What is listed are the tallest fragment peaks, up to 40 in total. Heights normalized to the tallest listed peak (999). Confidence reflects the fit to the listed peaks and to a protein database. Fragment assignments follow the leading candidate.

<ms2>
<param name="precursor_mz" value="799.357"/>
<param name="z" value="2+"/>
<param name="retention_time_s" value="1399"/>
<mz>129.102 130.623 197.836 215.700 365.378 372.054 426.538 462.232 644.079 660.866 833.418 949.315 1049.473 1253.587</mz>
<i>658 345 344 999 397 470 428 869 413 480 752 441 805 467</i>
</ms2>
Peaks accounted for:
m/z 462.232: y4
m/z 833.418: y8
m/z 1049.473: y10
m/z 1253.587: y12
Peptide matches:
1. GDTAGFSEGAKDEASR (0.90)
Modified residues: none
Monoisotopic mass: 1596.7016 Da
Backbone bonds with an ion: 4 of 15
Precursor neutral mass: 1596.699 Da
Stretches of unproven order: G1-A4, G5-F6, S7-E8, G9-D12, E13-R16

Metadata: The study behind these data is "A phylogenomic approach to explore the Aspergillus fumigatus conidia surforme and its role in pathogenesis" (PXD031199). Recorded for this sample: material: conidial surface peptides (trypsin shaving); medium: potato dextrose agar. The peptides result from digestion with trypsin. Acquisition was done on Q Exactive HF.